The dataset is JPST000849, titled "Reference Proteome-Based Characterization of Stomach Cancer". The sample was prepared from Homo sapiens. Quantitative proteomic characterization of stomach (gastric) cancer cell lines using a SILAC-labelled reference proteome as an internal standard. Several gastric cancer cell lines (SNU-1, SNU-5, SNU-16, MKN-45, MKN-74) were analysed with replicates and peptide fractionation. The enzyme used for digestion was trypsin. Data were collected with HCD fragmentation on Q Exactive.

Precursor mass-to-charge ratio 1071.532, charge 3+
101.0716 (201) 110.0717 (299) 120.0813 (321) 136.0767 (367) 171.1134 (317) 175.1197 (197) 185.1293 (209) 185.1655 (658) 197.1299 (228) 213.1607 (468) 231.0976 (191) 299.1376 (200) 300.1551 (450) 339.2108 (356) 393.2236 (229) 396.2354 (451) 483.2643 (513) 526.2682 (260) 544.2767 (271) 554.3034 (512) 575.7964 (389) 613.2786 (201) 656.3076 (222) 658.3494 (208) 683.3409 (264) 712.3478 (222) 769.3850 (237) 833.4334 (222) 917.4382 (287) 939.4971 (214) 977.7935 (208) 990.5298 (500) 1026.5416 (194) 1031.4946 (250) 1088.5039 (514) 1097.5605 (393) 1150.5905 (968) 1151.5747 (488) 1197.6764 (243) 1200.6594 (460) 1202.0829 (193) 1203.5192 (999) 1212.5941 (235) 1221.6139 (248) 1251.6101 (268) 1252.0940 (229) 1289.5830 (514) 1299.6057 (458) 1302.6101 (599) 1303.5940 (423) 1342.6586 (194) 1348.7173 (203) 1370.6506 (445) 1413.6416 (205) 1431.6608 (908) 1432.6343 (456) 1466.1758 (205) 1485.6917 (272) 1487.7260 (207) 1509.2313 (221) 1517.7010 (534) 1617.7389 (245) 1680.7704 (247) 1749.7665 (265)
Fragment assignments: 339.2108 = y3, 396.2354 = y4, 483.2643 = y5, 554.3034 = y6, 683.3409 = y7, 917.4382 = y9, 1031.4946 = y10, 1088.5039 = y11, 1203.5192 = y12, 1302.6101 = y13, 1431.6608 = y14, 1617.7389 = y16, 1342.6586 = y26++, 213.1607 = b2, 990.5298 = b10, 1200.6594 = b12, 1413.6416 = y14-H2O, 833.4334 = b16-NH3++, 185.1655 = a2, 197.1299 = internal PV, 101.0716 = Imm-Q, 110.0717 = Imm-H, 120.0813 = Imm-F
Candidates, best first:
  LVSQTGPVHAPIFTM[Oxidation]SVEVDGNSFEASGPSK[Label:13C(6)15N(2)] (confidence 99%)
Modified residues: oxidation on M15 and a heavy SILAC label on K31
Monoisotopic mass: 3211.5587 Da
Explained intensity: 44%
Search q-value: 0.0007
Protein match: Interleukin enhancer-binding factor 3 (ILF3, Q12906)
Location: 420-450
Taxon: Homo sapiens
Measured neutral mass: 3211.574 Da